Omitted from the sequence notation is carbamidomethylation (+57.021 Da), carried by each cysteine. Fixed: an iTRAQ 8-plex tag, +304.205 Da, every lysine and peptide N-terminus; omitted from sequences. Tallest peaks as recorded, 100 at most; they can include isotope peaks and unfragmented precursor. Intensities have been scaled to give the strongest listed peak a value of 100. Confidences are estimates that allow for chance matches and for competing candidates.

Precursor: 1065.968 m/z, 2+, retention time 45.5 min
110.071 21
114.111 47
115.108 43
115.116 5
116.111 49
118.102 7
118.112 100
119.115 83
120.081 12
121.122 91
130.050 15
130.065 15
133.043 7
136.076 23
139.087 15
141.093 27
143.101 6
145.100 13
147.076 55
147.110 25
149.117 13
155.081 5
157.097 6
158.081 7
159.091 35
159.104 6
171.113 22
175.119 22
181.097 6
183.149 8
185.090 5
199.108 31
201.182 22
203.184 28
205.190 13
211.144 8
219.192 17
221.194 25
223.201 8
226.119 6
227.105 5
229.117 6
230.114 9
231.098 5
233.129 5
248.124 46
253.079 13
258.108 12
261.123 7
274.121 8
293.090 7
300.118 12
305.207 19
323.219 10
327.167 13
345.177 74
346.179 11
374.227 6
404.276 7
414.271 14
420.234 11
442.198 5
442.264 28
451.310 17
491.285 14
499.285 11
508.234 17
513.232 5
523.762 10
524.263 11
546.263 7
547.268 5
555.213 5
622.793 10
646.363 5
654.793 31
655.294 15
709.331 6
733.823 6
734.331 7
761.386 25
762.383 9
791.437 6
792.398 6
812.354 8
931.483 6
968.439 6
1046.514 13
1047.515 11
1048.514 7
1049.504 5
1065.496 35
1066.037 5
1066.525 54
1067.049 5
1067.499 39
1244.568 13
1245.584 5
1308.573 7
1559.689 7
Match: HGFDGLDM[+15.9949]DWEYPTQ
P(correct): 99%
Elemental formula: C88[13C]7H131N22[15N]O31S | Matched intensity: 60% | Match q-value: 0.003 | Measured neutral mass: 2129.921 Da | Specificity: one end was not made by the enzyme | Order not fixed by the main ion series: G5-L6, M8-D9, W10-E11
Fragment ions: 110.071 imm. H; 114.111 tag reporter; 115.108 tag reporter; 115.116 tag reporter; 116.111 tag reporter; 118.102 tag reporter; 118.112 tag reporter; 119.115 tag reporter; 121.122 tag reporter; 130.050 y1-NH3; 136.076 imm. Y; 147.076 y1; 159.091 imm. W; 171.113 GL internal; 181.097 PT-H2O internal; 199.108 PT internal; 229.117 LD internal; 230.114 y2-H2O; 231.098 y2-NH3; 233.129 YP-CO internal; 248.124 y2; 261.123 YP internal; 327.167 y3-H2O; 345.177 y3; 346.179 y3 isotope; 414.271 a1; 442.264 b1; 499.285 b2; 508.234 y4; 523.762 b7++; 524.263 b7++ isotope; 646.363 b3; 654.793 b9++; 655.294 b9++ isotope; 761.386 b4; 762.383 b4 isotope; 812.354 b11++; 931.483 b6; 1046.514 b7; 1047.515 b7 isotope; 1048.514 b7 2nd isotope; 1308.573 b9; 1559.689 b11-CH4SO

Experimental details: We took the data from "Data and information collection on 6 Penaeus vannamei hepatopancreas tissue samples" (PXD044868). Organism: Penaeus vannamei. Sample conditions: material: hepatopancreas; treatment: white spot syndrome virus infection; time: 12 h post infection. Proteolytic enzyme: trypsin. Measured on Q Exactive HF.